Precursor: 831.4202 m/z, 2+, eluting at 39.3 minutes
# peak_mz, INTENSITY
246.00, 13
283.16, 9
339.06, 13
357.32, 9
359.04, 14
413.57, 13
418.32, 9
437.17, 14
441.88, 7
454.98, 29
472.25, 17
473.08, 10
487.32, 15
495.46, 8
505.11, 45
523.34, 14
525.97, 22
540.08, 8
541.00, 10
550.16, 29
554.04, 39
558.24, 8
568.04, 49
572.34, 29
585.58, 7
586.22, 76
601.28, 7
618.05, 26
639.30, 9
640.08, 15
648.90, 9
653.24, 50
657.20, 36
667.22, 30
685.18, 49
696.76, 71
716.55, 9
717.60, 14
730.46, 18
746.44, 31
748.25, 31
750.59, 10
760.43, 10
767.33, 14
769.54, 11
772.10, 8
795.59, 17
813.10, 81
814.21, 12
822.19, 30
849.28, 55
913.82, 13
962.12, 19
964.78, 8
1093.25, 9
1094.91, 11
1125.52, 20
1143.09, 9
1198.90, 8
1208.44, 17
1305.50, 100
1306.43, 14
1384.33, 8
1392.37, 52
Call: GLVSPDMLTNDIQMK, probability 99%
Mods: none; Monoisotopic mass: 1660.8164 Da; Precursor error: +5.7 ppm; Bonds covered: 9 of 14; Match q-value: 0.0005; Observed mass: 1660.826 Da; Order taken from the database: G1-L2, N10-Q13, M14-K15
Ions assigned:
748.25 → y6
849.28 → y7
962.12 → y8
1093.25 → y9
1208.44 → y10
1305.50 → y11
653.24 → y11++
1392.37 → y12
696.76 → y12++
746.44 → y13++
813.10 → b8
1384.33 → b13
339.06 → b4-H2O
541.00 → a6
822.19 → precursor-H2O++
814.21 → b8 M+1
1306.43 → y11 M+1

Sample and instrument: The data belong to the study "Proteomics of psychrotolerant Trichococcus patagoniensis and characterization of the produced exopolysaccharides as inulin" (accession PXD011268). The sample analysed here came from Trichococcus patagoniensis. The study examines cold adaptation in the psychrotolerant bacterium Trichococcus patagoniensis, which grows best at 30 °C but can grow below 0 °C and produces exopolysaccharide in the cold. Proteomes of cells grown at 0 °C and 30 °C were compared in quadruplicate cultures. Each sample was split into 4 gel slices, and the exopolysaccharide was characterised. Recorded for this sample: strain: DSM 18806T; material: cells; treatment: growth at 30 °C; extract: French press lysate, in-gel tryptic digest; fraction: gel slice a. The peptides result from digestion with trypsin. Mass spectrometer: LTQ Orbitrap. Fragmentation method: CID. The fragment scans are low resolution (about ±0.5 m/z).